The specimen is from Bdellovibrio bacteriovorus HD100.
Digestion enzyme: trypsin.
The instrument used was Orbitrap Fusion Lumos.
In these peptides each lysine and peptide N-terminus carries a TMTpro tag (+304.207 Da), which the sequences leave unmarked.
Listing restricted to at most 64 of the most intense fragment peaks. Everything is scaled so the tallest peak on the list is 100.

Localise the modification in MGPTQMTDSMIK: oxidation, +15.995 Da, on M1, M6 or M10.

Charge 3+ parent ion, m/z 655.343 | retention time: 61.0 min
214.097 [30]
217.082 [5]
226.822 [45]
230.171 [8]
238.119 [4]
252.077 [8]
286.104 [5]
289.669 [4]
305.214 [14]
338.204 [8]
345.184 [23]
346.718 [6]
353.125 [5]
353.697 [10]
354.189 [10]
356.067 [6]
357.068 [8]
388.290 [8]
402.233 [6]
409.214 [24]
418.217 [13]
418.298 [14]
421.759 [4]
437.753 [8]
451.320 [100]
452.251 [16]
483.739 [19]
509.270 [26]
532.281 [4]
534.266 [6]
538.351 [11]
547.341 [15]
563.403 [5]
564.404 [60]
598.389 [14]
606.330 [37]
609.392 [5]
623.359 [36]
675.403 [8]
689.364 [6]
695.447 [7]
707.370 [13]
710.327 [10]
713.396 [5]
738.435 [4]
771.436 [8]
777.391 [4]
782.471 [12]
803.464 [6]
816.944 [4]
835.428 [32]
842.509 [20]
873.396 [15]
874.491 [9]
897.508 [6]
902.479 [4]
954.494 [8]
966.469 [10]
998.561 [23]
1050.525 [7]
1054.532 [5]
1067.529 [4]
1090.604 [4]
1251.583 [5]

M1 is the modified position, so the peptide reads M[+15.9949]GPTQMTDSMIK. Modification at M1 explains b2 at 509.270, b3 at 606.330 and b5 at 835.428; modification at M6 does not. Supporting ion data: b2 at 509.270, b3 at 606.330 and b5 at 835.428. Fit: M1, not M10.

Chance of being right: 99%
Assignments: 217.082 TD internal, 305.214 intact tag, 451.320 y1, 452.251 b1, 509.270 b2, 564.404 y2, 606.330 b3, 689.364 b4-H2O, 695.447 y3, 707.370 b4, 771.436 b5-CH4SO, 782.471 y4, 835.428 b5, 897.508 y5, 966.469 b6, 998.561 y6, 1067.529 b7, 1251.583 b9-H2O